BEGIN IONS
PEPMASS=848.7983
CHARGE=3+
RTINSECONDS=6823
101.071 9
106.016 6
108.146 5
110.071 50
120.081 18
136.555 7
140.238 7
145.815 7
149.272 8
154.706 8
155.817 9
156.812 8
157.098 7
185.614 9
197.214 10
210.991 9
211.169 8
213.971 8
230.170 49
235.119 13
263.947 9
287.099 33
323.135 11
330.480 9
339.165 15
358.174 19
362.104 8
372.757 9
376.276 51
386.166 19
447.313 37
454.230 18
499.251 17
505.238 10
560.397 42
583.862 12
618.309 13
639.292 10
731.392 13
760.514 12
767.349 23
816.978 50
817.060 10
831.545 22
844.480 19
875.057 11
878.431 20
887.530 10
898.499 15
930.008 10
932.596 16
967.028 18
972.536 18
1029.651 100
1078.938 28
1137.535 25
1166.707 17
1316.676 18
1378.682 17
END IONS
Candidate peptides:
1. DGNVLLHEMQIQHPTASLIAK(tmt) (confidence 99%)
Chemical formula: C109[13C]4H187N30[15N]O33S
Calculated monoisotopic mass: 2543.3733 Da
Share of listed intensity explained: 58%
Annotation:
101.071: immonium Q
110.071: immonium H
230.170: tag ion
235.119: int. HP
287.099: b3
358.174: a4
376.276: y1
386.166: b4
447.313: y2
499.251: b5
505.238: b9^2
560.397: y3
583.862: y9^2
760.514: y5
831.545: y6
878.431: b8
898.499: y14^2
932.596: y7
967.028: y15^2
1029.651: y8
1137.535: b10
1166.707: y9
1378.682: b12

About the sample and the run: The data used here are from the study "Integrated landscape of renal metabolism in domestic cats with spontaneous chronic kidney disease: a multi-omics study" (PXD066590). Source species: Felis catus. Sample conditions: material: kidney medulla. Proteins were proteolysed with trypsin. The peptides were measured on Orbitrap Fusion Lumos.